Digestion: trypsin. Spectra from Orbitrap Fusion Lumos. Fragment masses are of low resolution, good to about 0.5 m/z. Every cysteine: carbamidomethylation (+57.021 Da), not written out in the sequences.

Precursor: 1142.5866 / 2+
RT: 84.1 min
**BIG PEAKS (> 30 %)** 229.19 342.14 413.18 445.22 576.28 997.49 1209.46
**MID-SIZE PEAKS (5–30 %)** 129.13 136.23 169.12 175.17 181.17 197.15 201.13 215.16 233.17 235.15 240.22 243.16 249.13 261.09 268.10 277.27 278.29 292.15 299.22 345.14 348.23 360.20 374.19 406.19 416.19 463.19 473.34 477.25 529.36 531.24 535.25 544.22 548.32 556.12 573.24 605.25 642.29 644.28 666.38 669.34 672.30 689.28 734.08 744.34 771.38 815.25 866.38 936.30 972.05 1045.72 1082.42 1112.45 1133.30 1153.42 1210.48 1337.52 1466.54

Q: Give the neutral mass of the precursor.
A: That works out to 2283.159 Da: (m/z − 1.00728) × 2.

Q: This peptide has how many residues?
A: Length: 20 residues.

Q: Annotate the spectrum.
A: 175.17: y1+ | 345.14: y3+ | 416.19: y4+ | 529.36: y5+ | 666.38: y6+ | 866.38: y8+ | 997.49: y9+ | 1112.45: y10+ | 1209.46: y11+ | 605.25: y11++ | 1337.52: y12+ | 669.34: y12++ | 1466.54: y13+ | 734.08: y13++ | 972.05: y17++ | 229.19: b2+ | 342.14: b3+ | 413.18: b4+ | 576.28: b5+ | 689.28: b6+ | 644.28: b11++ | 201.13: a2+ | 548.32: a5+ | 1210.48: y11+ 13C

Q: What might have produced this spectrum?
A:
* DLIAYLEEKPDMAEHLAAVR | 0.99

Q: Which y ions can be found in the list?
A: y1, y3, y4, y5, y6, y8, y9, y10, y11, y12, y13 and y17.

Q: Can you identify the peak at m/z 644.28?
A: m/z 644.28 corresponds to b11++, i.e. the first 11 residues (DLIAYLEEKPD), charge 2+.